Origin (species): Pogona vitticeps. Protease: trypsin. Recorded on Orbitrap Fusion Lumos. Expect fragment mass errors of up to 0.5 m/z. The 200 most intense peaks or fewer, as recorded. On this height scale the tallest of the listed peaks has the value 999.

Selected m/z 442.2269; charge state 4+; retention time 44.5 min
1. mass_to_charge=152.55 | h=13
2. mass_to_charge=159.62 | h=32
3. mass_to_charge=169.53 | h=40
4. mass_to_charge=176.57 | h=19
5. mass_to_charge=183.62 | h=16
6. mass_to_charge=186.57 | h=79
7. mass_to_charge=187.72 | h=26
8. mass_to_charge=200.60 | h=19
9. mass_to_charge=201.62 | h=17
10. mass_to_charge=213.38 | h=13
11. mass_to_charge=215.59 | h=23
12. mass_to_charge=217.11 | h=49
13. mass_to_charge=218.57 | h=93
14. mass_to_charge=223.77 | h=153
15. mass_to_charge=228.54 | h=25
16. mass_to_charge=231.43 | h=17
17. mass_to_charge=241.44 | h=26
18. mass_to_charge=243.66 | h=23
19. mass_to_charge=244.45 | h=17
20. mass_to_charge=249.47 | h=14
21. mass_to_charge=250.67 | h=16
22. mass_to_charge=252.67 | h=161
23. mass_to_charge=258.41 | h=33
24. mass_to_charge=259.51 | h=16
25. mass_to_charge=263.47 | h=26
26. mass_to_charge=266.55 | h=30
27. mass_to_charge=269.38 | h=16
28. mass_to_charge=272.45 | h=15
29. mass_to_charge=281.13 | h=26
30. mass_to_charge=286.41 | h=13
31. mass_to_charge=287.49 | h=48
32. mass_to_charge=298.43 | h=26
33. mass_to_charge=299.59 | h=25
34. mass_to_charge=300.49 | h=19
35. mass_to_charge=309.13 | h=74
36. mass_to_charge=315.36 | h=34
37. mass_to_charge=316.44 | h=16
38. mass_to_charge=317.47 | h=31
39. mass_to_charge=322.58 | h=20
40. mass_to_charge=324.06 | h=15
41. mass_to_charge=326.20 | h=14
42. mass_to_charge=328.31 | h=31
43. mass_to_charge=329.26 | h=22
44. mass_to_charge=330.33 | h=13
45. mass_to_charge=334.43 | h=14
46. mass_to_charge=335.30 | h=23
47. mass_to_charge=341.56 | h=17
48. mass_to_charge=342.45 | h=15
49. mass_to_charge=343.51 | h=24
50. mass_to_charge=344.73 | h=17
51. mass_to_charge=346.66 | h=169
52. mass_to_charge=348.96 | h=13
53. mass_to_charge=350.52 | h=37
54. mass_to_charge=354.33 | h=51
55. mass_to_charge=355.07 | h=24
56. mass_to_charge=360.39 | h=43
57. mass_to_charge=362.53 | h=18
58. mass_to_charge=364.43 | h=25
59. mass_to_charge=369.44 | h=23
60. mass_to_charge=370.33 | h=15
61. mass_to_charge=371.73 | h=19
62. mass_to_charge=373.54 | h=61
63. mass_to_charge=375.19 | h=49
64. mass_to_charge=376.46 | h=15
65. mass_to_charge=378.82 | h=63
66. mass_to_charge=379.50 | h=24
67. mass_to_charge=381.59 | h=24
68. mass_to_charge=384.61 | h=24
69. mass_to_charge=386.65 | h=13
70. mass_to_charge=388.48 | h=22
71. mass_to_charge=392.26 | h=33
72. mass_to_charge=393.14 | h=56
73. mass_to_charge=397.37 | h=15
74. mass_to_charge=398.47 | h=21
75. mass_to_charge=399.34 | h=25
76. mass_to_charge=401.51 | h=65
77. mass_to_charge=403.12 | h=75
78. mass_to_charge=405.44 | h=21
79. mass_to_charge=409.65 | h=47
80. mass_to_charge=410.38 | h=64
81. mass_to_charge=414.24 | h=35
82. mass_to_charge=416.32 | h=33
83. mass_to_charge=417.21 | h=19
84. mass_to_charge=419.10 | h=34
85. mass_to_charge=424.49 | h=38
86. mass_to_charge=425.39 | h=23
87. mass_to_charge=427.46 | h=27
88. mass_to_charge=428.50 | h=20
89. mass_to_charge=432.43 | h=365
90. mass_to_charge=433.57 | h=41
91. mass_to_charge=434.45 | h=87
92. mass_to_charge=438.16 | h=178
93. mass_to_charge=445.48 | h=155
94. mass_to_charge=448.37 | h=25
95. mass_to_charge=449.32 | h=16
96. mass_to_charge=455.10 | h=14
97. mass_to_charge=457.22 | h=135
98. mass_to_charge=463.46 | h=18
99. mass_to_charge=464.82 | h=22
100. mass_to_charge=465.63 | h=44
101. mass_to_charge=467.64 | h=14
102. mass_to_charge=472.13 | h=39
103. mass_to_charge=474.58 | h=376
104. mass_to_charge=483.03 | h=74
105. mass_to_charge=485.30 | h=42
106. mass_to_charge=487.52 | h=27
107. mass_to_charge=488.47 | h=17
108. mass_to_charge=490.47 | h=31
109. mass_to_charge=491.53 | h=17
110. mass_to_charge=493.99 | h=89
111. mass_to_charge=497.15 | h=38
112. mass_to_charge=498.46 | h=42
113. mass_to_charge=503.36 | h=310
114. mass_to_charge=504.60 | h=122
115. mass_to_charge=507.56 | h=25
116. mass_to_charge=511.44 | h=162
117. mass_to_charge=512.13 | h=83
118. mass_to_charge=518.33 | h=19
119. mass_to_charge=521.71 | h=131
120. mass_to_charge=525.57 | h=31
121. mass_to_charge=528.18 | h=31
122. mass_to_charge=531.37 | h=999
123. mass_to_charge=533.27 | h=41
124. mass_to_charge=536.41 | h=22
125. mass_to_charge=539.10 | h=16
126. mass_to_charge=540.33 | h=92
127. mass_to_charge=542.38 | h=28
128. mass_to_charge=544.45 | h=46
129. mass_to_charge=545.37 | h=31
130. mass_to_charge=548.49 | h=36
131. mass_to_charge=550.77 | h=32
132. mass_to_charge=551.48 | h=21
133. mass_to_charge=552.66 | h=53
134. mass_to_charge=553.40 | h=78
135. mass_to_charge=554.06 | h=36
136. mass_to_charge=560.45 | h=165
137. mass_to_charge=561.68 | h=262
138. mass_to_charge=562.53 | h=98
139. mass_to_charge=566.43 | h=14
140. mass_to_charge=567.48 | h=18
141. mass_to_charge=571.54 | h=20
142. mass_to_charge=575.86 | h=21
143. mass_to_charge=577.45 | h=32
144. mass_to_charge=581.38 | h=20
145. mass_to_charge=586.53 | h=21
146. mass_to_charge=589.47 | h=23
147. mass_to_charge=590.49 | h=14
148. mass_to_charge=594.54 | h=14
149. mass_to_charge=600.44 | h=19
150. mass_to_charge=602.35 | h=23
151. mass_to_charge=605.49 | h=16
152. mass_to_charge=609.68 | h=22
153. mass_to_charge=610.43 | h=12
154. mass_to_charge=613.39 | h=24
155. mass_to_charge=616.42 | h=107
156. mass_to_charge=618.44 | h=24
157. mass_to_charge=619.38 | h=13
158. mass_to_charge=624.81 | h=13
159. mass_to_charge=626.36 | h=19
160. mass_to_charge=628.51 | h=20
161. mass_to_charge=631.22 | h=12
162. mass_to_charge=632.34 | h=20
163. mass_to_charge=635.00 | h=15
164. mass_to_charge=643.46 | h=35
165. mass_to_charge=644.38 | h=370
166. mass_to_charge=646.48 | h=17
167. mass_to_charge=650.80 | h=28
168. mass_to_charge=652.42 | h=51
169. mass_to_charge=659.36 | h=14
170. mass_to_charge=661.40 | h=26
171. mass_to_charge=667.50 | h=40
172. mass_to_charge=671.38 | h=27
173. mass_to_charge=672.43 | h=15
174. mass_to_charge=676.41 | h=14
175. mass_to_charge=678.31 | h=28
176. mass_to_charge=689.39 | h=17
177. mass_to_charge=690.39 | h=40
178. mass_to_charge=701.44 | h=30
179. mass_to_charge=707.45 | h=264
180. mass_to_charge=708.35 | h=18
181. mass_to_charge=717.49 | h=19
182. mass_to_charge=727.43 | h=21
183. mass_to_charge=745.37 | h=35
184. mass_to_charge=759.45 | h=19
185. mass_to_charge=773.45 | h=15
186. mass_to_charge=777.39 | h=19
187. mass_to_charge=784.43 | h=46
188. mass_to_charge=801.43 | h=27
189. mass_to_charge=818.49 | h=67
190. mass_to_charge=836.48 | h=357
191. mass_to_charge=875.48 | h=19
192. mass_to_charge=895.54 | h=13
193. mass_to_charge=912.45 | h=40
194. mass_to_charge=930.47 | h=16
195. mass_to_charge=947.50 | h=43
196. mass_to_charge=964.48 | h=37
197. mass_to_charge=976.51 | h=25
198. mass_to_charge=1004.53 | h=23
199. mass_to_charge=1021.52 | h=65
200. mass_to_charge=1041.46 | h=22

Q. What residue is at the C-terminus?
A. Lysine (K).

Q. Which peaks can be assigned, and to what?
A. y(4) at 445.48; y(5) at 560.45; y(6) at 707.45; y(7) at 836.48; y(9)^2 at 511.44; y(10)^2 at 561.68; b(3) at 432.43; b(4) at 531.37; b(5) at 644.38; a(5) at 616.42; b(9)-18^2 or b(9)-17^2 at 521.71; parent-18^4 at 438.16; b(3) isotope at 433.57; y(6) isotope at 708.35

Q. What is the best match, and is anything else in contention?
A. C(+57.02)RDVLTGQEFDVKAK (near certain)

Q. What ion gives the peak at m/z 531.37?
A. The ion observed at m/z 531.37 is b(4). It represents the first 4 residues (CRDV), charge 1+.

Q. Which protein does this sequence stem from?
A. Glycerol-3-phosphate dehydrogenase (GPD2, A0A6J0UFA7), residues 270 to 284.

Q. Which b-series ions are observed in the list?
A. b3, b4 and b5.